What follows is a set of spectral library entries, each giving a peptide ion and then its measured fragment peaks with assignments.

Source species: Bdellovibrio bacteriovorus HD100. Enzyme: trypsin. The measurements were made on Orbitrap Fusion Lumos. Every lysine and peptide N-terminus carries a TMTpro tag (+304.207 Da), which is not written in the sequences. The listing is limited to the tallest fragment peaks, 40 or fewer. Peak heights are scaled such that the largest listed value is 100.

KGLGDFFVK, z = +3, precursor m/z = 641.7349
226.811 7
226.826 26
230.170 18
233.180 7
305.214 14 intact tag
356.145 9
357.691 29
376.289 6
388.287 7
404.282 28
451.319 50 y1
488.281 16
517.367 43
540.338 40 b5++
550.388 21 y2
613.873 14 b6++
617.325 13
680.430 30 y3-NH3
687.406 24 b7++
697.455 12 y3
714.376 100
736.938 9 b8++
781.479 7
809.471 53
844.523 19 y4
881.533 17
882.030 35
883.031 38
940.511 10
985.491 28
1016.570 7 y6
1112.561 10
1116.530 8
1186.680 10 y8
1600.909 12
1601.915 15
1604.915 10
1606.928 12
1611.944 9
1612.939 11
Match confidence: 99%

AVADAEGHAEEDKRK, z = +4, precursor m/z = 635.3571
226.827 23
230.170 23
305.214 18 intact tag
347.246 46 y3+++
376.251 31 b1
388.289 12
451.319 25 y1
475.319 26 b2
514.278 11
520.365 46 y3++
528.276 9 b8++
540.983 17 y8+++
546.359 13 b3
559.988 33 y9+++
626.682 29 y11+++
631.104 20 precursor-NH3++++
631.355 21 precursor-NH3++++ M+1
661.385 55 b4
742.440 35 y7++
793.098 52
793.431 100
803.766 9
839.478 20 y9++
851.977 14
852.477 17
860.957 9
861.462 26 b6
874.999 9
904.505 10
918.485 20 b7
939.517 10 y11++
997.033 15 y12++
1032.547 23 y13++
1033.053 33 y13++ M+1
1082.088 13 y14++
1108.575 27 b9-H2O
1111.068 23
1113.589 23
1114.591 28
1499.698 11 b12
Match confidence: 99%

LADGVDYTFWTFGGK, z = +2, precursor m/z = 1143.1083
226.821 70
230.170 31
232.177 10
305.214 28 intact tag
388.288 10
390.304 30 a1
418.298 75 b1
451.318 27 y1
489.335 39 b2
508.340 42 y2
565.362 100 y3
604.362 97 b3
661.384 33 b4
712.430 62 y4
732.458 17 a5
760.451 35 b5
813.478 71 y5
875.477 82 b6
999.553 45 y6
1038.542 25 b7
1121.579 14 b8-H2O
1134.603 15 precursor-NH3++
1139.587 30 b8
1146.632 25 y7
1247.672 15 y8
1268.651 12 b9-H2O
1269.647 14 b9-H2O M+1
1286.658 26 b9
1410.732 14 y9
1411.742 24 y9 M+1
1445.736 9
1473.734 10
1526.761 13
1556.775 10
1574.782 17
1681.841 10 y12
1682.859 23
1868.896 8
2125.086 22
2131.086 21
Match confidence: 99%

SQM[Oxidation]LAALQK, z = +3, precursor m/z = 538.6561
226.811 25
226.827 81
230.169 28
299.062 11
300.063 22
301.058 23
305.214 22 intact tag
323.224 100
334.173 62
388.287 14
390.716 15
418.033 10
419.256 27
425.267 26
451.318 74 y1
499.791 11
508.340 22
520.304 40 b2
532.341 17
547.345 27
562.350 18 y2-NH3
568.866 50
579.378 31 y2
582.863 82
589.362 30
616.690 11
623.365 23
626.695 11
637.394 23
651.395 27
667.339 54 b3
738.393 68
745.338 14
763.500 17 y4
771.461 19
780.427 16 b4
842.508 12
851.473 33 b5
880.417 12
1156.010 10
Match confidence: 99%